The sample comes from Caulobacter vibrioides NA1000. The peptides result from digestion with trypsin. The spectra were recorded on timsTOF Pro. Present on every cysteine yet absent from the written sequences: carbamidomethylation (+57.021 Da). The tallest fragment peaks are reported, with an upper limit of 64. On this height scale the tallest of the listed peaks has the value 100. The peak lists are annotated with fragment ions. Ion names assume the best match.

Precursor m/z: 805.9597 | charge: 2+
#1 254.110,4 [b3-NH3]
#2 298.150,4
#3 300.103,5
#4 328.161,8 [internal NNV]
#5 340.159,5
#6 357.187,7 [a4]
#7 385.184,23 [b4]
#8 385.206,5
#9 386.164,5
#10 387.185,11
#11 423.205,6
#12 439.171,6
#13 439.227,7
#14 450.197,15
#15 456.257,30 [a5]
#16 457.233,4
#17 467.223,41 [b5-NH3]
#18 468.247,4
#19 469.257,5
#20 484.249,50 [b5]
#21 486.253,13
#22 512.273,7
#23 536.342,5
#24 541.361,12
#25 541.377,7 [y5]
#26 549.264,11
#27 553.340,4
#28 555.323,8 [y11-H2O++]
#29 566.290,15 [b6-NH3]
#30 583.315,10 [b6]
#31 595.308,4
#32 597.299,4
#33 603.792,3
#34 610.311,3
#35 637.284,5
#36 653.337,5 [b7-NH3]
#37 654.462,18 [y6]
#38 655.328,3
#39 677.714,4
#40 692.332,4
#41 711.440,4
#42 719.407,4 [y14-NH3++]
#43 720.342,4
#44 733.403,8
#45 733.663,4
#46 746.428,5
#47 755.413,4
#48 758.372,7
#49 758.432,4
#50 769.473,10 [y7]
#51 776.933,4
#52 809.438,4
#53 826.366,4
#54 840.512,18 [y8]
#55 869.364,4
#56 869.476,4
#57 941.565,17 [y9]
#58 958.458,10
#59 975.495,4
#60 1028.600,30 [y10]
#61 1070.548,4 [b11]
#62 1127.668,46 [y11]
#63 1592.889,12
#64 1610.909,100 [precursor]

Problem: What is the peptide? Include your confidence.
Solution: VGNNVVSTADLPALIK [0.99]

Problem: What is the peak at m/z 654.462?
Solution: The peak at m/z 654.462 belongs to y6, i.e. the last 6 residues (LPALIK), charge 1+.

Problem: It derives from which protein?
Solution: ROS/MUCR transcriptional regulator MucR2 (mucR2, A0A0H3C684), residues 19 to 34.